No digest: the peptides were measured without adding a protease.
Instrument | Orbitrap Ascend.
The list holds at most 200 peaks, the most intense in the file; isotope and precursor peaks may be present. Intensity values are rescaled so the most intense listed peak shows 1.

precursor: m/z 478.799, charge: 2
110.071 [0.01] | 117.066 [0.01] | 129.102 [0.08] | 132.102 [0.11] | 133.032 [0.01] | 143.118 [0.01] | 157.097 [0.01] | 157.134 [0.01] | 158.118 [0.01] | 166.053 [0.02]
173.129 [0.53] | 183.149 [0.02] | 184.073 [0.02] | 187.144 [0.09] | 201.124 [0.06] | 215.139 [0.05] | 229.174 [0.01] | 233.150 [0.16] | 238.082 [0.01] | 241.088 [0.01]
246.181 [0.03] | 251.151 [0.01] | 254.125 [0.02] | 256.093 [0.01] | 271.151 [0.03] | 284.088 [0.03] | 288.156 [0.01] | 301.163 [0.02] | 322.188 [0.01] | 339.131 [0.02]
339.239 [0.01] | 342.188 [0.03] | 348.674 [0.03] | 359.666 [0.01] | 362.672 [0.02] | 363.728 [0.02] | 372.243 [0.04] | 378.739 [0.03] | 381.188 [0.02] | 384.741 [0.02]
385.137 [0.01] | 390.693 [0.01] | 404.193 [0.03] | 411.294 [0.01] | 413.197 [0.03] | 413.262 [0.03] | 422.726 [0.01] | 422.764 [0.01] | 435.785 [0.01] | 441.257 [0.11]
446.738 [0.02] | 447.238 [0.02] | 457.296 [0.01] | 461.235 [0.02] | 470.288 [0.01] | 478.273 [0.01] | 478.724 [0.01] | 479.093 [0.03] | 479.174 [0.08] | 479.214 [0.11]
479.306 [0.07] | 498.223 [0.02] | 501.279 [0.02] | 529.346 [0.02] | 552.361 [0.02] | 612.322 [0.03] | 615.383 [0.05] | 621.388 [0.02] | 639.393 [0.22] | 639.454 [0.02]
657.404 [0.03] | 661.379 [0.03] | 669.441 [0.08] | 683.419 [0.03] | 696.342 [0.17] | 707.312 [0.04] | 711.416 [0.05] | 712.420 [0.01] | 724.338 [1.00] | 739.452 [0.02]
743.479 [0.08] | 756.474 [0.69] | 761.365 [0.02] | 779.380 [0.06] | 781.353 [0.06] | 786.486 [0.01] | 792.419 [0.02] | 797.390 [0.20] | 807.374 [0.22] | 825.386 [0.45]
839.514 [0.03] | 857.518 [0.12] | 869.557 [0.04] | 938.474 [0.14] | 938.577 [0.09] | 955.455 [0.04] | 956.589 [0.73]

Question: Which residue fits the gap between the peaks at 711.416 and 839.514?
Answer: With a residue mass of 128.095, lysine (K) matches the gap of 128.098.

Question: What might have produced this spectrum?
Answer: SLSGRPLKV
Confidence: 99%
Runners-up: none

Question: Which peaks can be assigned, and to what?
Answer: a2 (173.129), b2 (201.124), y2 (246.181), b3 (288.156), internal SGR (301.163), internal PLK (339.239), y7++ (378.739), prec-NH3++ (470.288), b5 (501.279), y6 (669.441), a7 (683.419), b7 (711.416), b7 isotope (712.420), y7-NH3 (739.452), y7 (756.474), b8 (839.514), y8 (869.557), prec (956.589)

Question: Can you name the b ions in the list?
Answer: b2, b3, b5, b7 and b8.

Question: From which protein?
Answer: Heterogeneous nuclear ribonucleoprotein M (HNRNPM, P52272), residues 136 to 144.

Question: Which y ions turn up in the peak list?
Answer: y2, y6, y7 and y8.